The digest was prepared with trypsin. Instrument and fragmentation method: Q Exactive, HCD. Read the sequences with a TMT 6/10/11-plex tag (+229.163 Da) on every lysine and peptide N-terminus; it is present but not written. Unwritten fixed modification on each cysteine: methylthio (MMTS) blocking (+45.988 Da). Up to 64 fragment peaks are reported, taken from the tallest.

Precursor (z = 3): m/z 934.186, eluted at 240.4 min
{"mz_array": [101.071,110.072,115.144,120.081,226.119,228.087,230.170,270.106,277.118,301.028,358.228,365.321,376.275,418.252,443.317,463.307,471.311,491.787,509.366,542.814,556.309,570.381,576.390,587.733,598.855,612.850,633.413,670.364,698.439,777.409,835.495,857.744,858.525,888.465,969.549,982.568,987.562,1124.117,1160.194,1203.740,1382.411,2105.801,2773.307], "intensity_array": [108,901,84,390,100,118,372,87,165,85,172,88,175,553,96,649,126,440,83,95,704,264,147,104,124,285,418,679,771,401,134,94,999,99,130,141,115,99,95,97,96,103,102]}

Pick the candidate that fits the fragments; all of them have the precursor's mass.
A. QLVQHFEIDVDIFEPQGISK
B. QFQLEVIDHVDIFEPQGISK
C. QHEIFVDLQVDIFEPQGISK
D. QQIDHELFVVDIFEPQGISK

It's A: QLVQHFEIDVDIFEPQGISK.

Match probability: 99%
Peak labels:
y6+	858.53
imm. H	110.07
b4+	698.44
b7++	556.31
b9++	670.36
y2+	463.31
b5++	418.25
b6++	491.79
y4+	633.41
b11++	777.41
imm. F	120.08
intact tag	230.17
b8++	612.85
b3+	570.38
y1+	376.28
b1+	358.23
internal FE	277.12
y3+	576.39
b6+	982.57
b5+	835.50
y7-H2O+	969.55
b2+	471.31
y7+	987.56
imm. Q	101.07
internal PQ	226.12
a2+	443.32